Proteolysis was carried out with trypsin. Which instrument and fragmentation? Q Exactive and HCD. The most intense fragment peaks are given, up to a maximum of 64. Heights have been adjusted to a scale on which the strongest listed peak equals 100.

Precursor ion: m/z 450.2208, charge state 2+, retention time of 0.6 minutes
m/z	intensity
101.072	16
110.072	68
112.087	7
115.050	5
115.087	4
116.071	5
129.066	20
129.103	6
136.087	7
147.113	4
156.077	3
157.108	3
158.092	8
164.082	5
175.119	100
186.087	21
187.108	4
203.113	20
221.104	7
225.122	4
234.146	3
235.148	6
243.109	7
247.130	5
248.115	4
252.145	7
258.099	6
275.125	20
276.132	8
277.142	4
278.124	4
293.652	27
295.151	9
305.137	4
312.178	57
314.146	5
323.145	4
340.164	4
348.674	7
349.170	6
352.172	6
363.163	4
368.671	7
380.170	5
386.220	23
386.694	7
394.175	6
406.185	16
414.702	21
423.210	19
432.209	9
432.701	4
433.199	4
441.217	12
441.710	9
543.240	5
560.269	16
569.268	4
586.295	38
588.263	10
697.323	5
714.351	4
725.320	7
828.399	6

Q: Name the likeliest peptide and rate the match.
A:
1. AGGQHHHR (98%)

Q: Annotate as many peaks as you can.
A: y1 175.119, y2 312.178, y4 586.295, y4 2+ 293.652, y5 714.351, y7 828.399, y7 2+ 414.702, b2 129.066, b3 186.087, b4 314.146, b6 588.263, b7 725.320, b7 2+ 363.163, y1-H2O 157.108, y2-NH3 295.151, y3-NH3 432.209, y4-NH3 569.268, y5-NH3 697.323, y5-NH3 2+ 349.170, y7-NH3 2+ 406.185, b5-H2O 433.199, a2 101.072, a3 158.092, a6 560.269, parent-H2O 2+ 441.217, parent-NH3 2+ 441.710, internal GG 115.050, internal GGQ 243.109, internal HH-CO 247.130, internal HH 275.125, internal GQH 323.145, internal GGQH 380.170, imm(H) 110.072, imm(R-NH3) 112.087

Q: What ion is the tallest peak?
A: m/z 175.119 represents y1, namely the last residue (R), charge 1+.

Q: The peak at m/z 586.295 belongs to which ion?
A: The ion y4 accounts for m/z 586.295: the last 4 residues (HHHR), charge 1+.